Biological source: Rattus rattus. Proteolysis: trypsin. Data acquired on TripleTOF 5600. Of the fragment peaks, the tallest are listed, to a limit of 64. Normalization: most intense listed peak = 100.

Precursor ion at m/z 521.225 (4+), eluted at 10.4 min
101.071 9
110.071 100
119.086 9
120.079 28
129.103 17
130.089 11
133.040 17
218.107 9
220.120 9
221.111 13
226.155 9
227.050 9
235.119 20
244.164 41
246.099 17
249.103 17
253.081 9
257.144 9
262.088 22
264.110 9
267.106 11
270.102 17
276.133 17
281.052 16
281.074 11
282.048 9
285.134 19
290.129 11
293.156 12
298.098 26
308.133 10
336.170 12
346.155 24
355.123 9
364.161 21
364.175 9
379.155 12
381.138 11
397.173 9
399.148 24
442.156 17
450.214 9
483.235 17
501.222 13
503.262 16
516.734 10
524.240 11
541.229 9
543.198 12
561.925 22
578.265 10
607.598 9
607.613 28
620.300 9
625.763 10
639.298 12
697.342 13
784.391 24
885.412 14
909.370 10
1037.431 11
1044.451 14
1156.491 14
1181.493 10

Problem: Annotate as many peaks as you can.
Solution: 244.164 y2; 503.262 y4; 697.342 y6; 784.391 y7; 885.412 y8; 561.925 y14+++; 607.598 y15+++; 262.088 b2; 399.148 b3; 909.370 b7; 1037.431 b8; 129.103 y1-H2O; 226.155 y2-H2O; 1156.491 y10-NH3; 578.265 y10-H2O++; 381.138 b3-H2O; 346.155 internal HPE-H2O; 364.161 internal HPE; 501.222 internal HPEH; 101.071 immonium Q; 110.071 immonium H; 120.079 immonium F

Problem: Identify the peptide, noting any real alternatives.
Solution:
- TC[Carbamidomethyl]HPEHFQC[Carbamidomethyl]TSGHC[Carbamidomethyl]VPK (0.99)

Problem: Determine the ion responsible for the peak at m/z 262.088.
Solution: The annotation at m/z 262.088 is b2, which stands for the first 2 residues (TC), charge 1+.

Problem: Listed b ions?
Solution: b2, b3, b7 and b8.